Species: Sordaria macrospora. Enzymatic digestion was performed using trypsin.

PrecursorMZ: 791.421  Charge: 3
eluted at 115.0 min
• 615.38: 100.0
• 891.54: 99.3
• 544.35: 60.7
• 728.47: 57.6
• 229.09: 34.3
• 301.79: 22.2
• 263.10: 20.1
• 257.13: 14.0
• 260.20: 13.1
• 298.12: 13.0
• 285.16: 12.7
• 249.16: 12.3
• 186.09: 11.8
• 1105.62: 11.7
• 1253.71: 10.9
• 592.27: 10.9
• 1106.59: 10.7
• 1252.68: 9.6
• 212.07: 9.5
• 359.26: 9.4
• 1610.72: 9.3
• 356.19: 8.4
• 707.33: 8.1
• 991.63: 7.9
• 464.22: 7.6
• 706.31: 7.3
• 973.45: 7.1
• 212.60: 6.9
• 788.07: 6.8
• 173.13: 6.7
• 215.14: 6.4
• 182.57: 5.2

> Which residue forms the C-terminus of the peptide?
The residue is lysine (K).

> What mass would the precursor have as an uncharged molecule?
The neutral mass is 2371.241 Da, from (m/z − 1.00728) × 3.

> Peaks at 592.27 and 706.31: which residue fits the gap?
The difference is 114.04, which corresponds to asparagine (N), residue mass 114.04.

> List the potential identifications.
NNSLYNTLSIFDVYIAGQVLK, probability 99%

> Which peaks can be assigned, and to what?
615.38 = y6, 891.54 = y8, 544.35 = y5, 728.47 = y7, 229.09 = b2, 263.10 = int. FD, 257.13 = int. AGQ, 260.20 = y2, 298.12 = b3-18, 285.16 = int. GQV, 186.09 = int. GQ, 1105.62 = y10, 592.27 = b5, 1252.68 = y11, 212.07 = b2-17, 359.26 = y3, 356.19 = int. AGQV, 706.31 = b6, 215.14 = int. TL

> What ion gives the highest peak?
mz=615.38; ion=y6; description=the last 6 residues (AGQVLK), charge 1+

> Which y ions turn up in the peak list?
y2, y3, y5, y6, y7, y8, y10 and y11.

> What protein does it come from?
phosphoserine transaminase (SMACR_04494, A0A8S9A163), residues 298 to 318.

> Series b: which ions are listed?
b2, b5 and b6.